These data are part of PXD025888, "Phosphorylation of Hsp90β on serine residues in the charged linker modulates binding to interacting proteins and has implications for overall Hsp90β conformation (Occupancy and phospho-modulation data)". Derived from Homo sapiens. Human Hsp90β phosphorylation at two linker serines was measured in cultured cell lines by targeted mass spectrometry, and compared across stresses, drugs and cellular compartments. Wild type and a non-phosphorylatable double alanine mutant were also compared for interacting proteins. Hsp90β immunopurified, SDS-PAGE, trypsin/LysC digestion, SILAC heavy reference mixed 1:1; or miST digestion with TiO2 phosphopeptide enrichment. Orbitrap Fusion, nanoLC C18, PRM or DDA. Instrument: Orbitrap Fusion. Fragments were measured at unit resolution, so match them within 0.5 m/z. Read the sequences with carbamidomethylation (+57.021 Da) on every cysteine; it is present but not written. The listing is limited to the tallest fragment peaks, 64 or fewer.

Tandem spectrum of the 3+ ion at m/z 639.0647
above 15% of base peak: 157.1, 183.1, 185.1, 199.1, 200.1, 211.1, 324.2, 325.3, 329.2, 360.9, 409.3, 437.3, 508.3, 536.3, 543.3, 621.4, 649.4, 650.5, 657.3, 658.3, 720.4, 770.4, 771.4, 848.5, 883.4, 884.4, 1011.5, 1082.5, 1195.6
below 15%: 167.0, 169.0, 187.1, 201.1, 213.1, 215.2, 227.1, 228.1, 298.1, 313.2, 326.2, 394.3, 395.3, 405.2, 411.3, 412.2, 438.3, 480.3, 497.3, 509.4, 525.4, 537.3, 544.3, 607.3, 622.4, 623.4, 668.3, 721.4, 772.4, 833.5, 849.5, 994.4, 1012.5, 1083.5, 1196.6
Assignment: LAPLLLVLAQLINMNLR[Label:13C(6)15N(4)] (confidence 0.99)
Formula: C82[13C]6H157N19[15N]4O21S; Monoisotopic mass: 1914.1728 Da; Intensity explained: 59%; Bonds covered: 12 of 16; Source protein: UDP-glucose:glycoprotein glucosyltransferase 1 (UGGT1, Q9NYU2); Location: 1003-1019; Protein's organism: Homo sapiens; Neutral mass: 1914.172 Da; Order not shown by the fragments: L1-L4, L16-R17
Ion assignments: 157.1 [a2]; 167.0 [b2-H2O or y1-H2O]; 185.1 [y1 or b2]; 298.1 [y2]; 329.2 [y5^2+]; 394.3 [y3-H2O]; 395.3 [b4]; 412.2 [y3]; 480.3 [a5]; 508.3 [b5]; 509.4 [b5 iso1]; 543.3 [y4]; 544.3 [y4 iso1]; 621.4 [b6]; 622.4 [b6 iso1]; 657.3 [y5]; 658.3 [y5 iso1]; 720.4 [b7]; 721.4 [b7 iso1]; 770.4 [y6]; 771.4 [y6 iso1]; 833.5 [b8]; 883.4 [y7]; 884.4 [y7 iso1]; 1011.5 [y8]; 1012.5 [y8 iso1]; 1082.5 [y9]; 1083.5 [y9 iso1]; 1195.6 [y10]; 1196.6 [y10 iso1]